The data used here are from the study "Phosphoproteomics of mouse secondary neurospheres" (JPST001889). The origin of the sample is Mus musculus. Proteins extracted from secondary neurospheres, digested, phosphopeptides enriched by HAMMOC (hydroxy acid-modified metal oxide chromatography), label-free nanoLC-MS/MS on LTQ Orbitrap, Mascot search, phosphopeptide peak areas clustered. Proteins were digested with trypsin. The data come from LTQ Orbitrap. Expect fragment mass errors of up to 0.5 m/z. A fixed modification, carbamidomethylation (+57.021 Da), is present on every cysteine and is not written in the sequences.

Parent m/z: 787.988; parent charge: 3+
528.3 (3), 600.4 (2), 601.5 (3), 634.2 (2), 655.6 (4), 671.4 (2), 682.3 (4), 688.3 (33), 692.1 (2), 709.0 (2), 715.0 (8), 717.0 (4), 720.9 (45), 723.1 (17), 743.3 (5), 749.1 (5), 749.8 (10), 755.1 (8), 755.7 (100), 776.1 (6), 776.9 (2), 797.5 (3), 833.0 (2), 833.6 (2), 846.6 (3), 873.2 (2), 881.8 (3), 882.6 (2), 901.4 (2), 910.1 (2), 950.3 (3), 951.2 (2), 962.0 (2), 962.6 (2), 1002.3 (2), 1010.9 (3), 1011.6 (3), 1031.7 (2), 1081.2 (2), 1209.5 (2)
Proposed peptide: SDPYHATTGPLS(+79.97)PSKDCGS(+79.97)PK
Assignment confidence: likely, 75%
Also possible: SDPYHATTGPLSPS(+79.97)KDCGS(+79.97)PK [unlikely, 5%]
Peak identities (first sequence): {"y6": 743.3, "y9++": 528.3, "y12++": 717.0, "y15++": 846.6, "y16++": 881.8, "y17++": 950.3, "y19+++": 720.9, "y15-H3PO4++": 797.5, "y17-H3PO4++": 901.4, "b12-H3PO4": 1209.5, "b19-H3PO4++": 1010.9, "y18+++ or y19-H3PO4+++": 688.3, "precursor-H3PO4+++": 755.7}